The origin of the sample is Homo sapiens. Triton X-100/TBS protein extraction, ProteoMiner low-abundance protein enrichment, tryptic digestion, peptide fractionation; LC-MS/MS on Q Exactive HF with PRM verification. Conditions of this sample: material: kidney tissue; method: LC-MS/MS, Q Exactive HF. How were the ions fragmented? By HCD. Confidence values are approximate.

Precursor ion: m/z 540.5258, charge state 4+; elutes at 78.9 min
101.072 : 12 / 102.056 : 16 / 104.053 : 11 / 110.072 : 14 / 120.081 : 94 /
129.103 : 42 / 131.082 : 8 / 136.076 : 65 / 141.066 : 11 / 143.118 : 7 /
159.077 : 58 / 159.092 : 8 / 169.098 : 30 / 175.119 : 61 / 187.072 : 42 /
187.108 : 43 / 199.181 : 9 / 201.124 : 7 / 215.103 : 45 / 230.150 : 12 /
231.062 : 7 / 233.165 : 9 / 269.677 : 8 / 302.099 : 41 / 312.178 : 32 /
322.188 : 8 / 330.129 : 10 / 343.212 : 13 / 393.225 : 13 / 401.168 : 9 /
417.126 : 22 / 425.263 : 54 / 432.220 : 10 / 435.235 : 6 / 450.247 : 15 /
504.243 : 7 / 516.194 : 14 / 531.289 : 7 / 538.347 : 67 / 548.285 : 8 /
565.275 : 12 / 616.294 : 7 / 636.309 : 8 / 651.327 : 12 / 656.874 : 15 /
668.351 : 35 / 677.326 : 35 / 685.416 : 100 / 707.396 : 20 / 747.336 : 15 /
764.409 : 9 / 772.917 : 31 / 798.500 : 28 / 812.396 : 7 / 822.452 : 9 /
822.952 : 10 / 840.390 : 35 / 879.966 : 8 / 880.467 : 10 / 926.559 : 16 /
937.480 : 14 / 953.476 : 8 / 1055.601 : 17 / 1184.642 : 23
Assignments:
- y1, 175.119
- y2, 312.178
- y3, 425.263
- y4, 538.347
- y4(2+), 269.677
- y5, 685.416
- y5(2+), 343.212
- y6, 798.500
- y7, 926.559
- y8, 1055.601
- y9, 1184.642
- y10(2+), 656.874
- y11(2+), 707.396
- y12(2+), 772.917
- y13(2+), 822.452
- y14(2+), 879.966
- y15(2+), 937.480
- b2, 215.103
- b4, 401.168
- b5, 516.194
- y12-17(2+), 764.409
- a2, 187.108
- internal-DA-28, 159.077
- internal-DA, 187.072
- internal-TK, 230.150
- internal-DD, 231.062
- internal-DAD, 302.099
- internal-DDV, 330.129
- internal-DADD, 417.126
- imm. Q, 101.072
- imm. E, 102.056
- imm. M, 104.053
- imm. H, 110.072
- imm. F, 120.081
- y13(2+) iso1, 822.952
- y14(2+) iso1, 880.467
Hits:
  VDADDVMTKEEQIFLLHR (secure)
Share of listed intensity explained: 69% | Bond coverage: 16 of 17 | Organism: Homo sapiens | Residues whose order the peaks leave open: V1-D2